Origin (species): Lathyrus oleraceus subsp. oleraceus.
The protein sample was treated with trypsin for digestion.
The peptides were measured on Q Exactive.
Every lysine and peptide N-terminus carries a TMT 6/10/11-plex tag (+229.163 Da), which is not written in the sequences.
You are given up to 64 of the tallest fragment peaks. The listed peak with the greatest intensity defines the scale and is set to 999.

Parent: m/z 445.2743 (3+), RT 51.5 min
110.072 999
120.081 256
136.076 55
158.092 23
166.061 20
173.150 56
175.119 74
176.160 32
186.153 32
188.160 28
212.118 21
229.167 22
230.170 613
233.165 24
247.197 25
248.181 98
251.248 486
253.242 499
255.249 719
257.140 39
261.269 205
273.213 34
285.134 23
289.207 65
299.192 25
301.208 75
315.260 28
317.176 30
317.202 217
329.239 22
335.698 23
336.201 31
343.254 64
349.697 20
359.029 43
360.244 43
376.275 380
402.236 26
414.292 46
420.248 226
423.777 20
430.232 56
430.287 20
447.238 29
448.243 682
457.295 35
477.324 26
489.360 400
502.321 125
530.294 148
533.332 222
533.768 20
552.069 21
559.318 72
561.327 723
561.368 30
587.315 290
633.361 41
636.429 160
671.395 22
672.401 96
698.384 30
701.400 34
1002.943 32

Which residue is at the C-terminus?
Lysine, symbol K.

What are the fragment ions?
376.275: y(1) +K | 489.360: y(2) +L | 636.429: y(3) +F | 317.202: b(1) +S | 448.243: b(2) +M | 561.327: b(3) +L | 698.384: b(4) +H | 349.697: b(4)^2 | 430.232: b(2)-H2O | 289.207: a(1) | 420.248: a(2) | 533.332: a(3) | 257.140: int. HF-CO | 285.134: int. HF | 110.072: imm(H) | 120.081: imm(F) | 230.170: whole tag

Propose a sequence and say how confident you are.
SMLHFLK
Confidence: secure
Could also be: none

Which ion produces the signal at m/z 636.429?
Identity of m/z 636.429: y(3) - the last 3 residues (FLK), charge 1+.

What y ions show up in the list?
y1, y2 and y3.

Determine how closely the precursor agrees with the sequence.
The computed m/z is 445.2737; the error is therefore +1.3 ppm.